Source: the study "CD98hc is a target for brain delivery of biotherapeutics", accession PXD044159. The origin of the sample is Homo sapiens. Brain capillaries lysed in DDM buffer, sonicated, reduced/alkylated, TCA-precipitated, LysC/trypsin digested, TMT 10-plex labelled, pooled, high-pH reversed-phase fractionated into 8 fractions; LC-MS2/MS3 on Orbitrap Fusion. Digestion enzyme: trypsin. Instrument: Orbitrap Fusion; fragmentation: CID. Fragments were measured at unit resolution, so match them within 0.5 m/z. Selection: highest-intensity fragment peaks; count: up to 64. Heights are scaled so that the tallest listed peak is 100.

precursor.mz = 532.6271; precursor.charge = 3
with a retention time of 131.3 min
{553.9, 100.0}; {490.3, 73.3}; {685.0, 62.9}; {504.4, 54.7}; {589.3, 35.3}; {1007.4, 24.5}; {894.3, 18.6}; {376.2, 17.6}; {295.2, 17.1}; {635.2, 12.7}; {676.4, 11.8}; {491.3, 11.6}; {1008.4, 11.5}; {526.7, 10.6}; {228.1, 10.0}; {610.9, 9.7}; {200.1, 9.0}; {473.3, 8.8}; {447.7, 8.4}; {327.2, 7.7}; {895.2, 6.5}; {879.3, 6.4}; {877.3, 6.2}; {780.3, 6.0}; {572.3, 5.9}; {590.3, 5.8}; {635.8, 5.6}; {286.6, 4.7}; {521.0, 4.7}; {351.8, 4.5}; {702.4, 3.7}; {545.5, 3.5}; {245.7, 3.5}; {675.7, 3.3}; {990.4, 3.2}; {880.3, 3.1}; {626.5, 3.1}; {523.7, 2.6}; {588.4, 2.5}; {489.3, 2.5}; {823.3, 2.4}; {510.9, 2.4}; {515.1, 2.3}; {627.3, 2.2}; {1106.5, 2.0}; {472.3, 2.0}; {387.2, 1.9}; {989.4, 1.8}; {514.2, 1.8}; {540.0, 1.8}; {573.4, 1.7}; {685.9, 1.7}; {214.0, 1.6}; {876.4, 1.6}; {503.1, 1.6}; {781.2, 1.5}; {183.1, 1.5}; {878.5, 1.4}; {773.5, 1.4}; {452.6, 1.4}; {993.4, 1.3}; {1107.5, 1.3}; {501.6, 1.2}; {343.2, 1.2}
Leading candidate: NLVDSYMAIVNK[TMT6plex]
Match confidence: near certain, 99%
PTMs: a TMT 6/10/11-plex tag on K12
Elemental formula: C68[13C]4H119N16[15N]O21S
Calculated monoisotopic mass: 1594.8592 Da
Intensity explained: 87%
Bond coverage: 7 of 11
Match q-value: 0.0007
Residues the ladder does not order: N1-L2, D4-M7
Fragment matches: 376.2 = y1 +K[TMT6plex]; 490.3 = y2 +N; 245.7 = y2 2+; 589.3 = y3 +V; 295.2 = y3 2+; 702.4 = y4 +I; 351.8 = y4 2+; 635.2 = y9 2+; 685.0 = y10 2+ +V; 228.1 = b2 +NL; 327.2 = b3 +V; 823.3 = b7; 894.3 = b8 +A; 447.7 = b8 2+; 1007.4 = b9 +I; 504.4 = b9 2+; 1106.5 = b10 +V; 553.9 = b10 2+; 610.9 = b11 2+ +N; 472.3 = y2-H2O; 473.3 = y2-NH3; 572.3 = y3-NH3; 990.4 = b9-NH3; 200.1 = a2; 676.4 = y10-NH3 2+ or y10-H2O 2+; 526.7 = precursor-H2O 3+; 491.3 = y2 M+1; 573.4 = y3-NH3 M+1; 590.3 = y3 M+1; 895.2 = b8 M+1; 1008.4 = b9 M+1; 1107.5 = b10 M+1